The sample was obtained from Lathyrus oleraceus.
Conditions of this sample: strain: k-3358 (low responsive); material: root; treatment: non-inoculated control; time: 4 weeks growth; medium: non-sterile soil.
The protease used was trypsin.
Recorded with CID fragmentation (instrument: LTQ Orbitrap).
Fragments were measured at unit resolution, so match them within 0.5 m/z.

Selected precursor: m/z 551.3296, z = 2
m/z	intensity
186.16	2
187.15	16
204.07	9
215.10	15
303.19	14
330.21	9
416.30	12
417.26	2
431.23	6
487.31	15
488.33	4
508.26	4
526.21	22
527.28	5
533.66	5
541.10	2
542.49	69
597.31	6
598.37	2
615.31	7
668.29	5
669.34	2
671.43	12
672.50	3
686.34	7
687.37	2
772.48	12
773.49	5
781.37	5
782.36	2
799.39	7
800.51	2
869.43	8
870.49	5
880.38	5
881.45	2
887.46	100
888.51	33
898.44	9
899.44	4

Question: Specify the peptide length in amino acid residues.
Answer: 11 residues long.

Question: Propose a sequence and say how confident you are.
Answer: TLDTLAAIVGK
Probability correct: 99%

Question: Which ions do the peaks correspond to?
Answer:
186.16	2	y2-H2O
187.15	16	a2
204.07	9	y2
215.10	15	b2
303.19	14	y3
330.21	9	b3
416.30	12	y4
417.26	2	y4 M+1
431.23	6	b4
487.31	15	y5
488.33	4	y5 M+1
508.26	4	unassigned
526.21	22	b5-H2O
527.28	5	unassigned
533.66	5	unassigned
541.10	2	unassigned
542.49	69	precursor-H2O++
597.31	6	b6-H2O
598.37	2	b6-H2O M+1
615.31	7	b6
668.29	5	b7-H2O
669.34	2	unassigned
671.43	12	y7
672.50	3	y7 M+1
686.34	7	b7
687.37	2	b7 M+1
772.48	12	y8
773.49	5	y8 M+1
781.37	5	b8-H2O
782.36	2	b8-H2O M+1
799.39	7	b8
800.51	2	b8 M+1
869.43	8	y9-H2O
870.49	5	unassigned
880.38	5	unassigned
881.45	2	unassigned
887.46	100	y9
888.51	33	y9 M+1
898.44	9	b9
899.44	4	b9 M+1

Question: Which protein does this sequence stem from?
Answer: 5-methyltetrahydropteroyltriglutamate--homocysteine S-methyltransferase (KIW84_032937, A0A068LJH6, Pisum sativum), residues 309 to 319; the same sequence is also encoded elsewhere (other genes: 1).

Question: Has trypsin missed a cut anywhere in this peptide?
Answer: The peptide contains none.